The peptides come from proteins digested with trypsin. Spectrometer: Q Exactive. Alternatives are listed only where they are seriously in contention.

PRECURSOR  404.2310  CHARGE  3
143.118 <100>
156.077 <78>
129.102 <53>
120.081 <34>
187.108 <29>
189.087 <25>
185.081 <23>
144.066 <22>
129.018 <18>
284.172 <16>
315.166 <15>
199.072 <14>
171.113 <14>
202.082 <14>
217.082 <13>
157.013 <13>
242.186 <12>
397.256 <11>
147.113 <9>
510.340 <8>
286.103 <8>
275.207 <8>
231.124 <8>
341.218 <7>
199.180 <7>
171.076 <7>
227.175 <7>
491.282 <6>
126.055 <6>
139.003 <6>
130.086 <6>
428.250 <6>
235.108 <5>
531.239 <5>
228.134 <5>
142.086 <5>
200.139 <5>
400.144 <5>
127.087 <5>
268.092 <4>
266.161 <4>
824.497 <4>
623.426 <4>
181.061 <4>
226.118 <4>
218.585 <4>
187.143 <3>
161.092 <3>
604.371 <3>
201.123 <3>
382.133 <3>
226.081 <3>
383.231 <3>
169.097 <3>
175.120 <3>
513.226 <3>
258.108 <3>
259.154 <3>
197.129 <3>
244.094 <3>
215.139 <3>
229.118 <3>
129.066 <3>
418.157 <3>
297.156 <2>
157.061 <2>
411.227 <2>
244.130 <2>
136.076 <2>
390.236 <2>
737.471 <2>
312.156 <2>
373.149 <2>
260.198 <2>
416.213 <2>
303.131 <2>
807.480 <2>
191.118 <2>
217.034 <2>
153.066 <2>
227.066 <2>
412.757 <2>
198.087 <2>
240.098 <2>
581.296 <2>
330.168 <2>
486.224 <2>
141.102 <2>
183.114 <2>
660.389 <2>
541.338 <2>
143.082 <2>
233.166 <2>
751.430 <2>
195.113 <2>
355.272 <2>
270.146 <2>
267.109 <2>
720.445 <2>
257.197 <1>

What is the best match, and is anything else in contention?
{"GLDTSNLIIKH": "99%"}

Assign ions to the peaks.
* 143.12 = a2
* 156.08 = y1
* 171.11 = b2
* 266.16 = y2-H2O
* 284.17 = y2
* 297.16 = SNL-H2O internal
* 303.13 = TSN internal
* 312.16 = LDT-H2O internal
* 315.17 = SNL internal
* 330.17 = LDT internal
* 341.22 = NLI internal
* 355.27 = IIK internal
* 397.26 = y3
* 412.76 = y7++
* 416.21 = TSNL internal
* 418.16 = DTSN internal
* 428.25 = SNLI internal
* 510.34 = y4
* 623.43 = y5
* 720.45 = y6-NH3
* 737.47 = y6
* 807.48 = y7-NH3
* 824.50 = y7

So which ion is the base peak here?
Assignment for m/z 143.118: a2, i.e. the first 2 residues (GL), charge 1+, minus CO.

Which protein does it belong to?
Large ribosomal subunit protein uL22 (CC77DRAFT_1058527, A0A177DWF0, Alternaria alternata), residues 118 to 128; the same sequence is also encoded elsewhere (other genes: 1).

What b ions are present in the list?
b2.

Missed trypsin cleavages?
Yes, 1: after K10.